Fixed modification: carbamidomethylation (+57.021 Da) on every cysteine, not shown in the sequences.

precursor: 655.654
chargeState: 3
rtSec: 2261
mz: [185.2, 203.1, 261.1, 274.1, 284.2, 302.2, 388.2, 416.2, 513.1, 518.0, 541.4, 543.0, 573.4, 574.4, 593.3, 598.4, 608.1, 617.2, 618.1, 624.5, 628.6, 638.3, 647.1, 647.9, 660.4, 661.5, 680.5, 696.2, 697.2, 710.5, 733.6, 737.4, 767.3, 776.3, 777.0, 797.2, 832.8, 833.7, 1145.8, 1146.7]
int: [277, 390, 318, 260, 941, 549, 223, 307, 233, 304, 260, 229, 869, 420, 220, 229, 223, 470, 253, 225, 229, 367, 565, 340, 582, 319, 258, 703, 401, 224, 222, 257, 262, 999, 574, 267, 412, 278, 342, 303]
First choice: DSVLCASSPTSAEM(ox)KPIR
Estimated confidence: fairly high
Modifications: oxidation on M14 | Monoisotopic mass: 1963.9343 Da | Share of listed intensity explained: 56% | Cleavages seen: 8 of 17 | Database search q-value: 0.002 | Species: Toxoplasma gondii
Peak labels:
- y4, 513.1
- y5, 660.4
- y10, 1145.8
- y10^2, 573.4
- y11^2, 617.2
- y13^2, 696.2
- y14^2, 776.3
- y14^3, 518.0
- y15^2, 832.8
- b2, 203.1
- b3, 302.2
- b7, 733.6
- y11-H2O^2, 608.1
- b2-H2O, 185.2
- b3-H2O, 284.2
- a3, 274.1
- y5 13C, 661.5
- y10 13C, 1146.7

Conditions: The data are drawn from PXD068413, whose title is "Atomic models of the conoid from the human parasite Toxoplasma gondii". Sampled organism(s): Toxoplasma gondii. Cryo-EM structures of the Toxoplasma gondii conoid complexes were determined and conoid proteins identified. Proteomics of isolated conoid preparations (gel-separated, pooled sections) supported protein identification; a single run is deposited. Enzymatic digestion was performed using trypsin. Instrument: Orbitrap Eclipse. The fragment scans are low resolution (about ±0.5 m/z).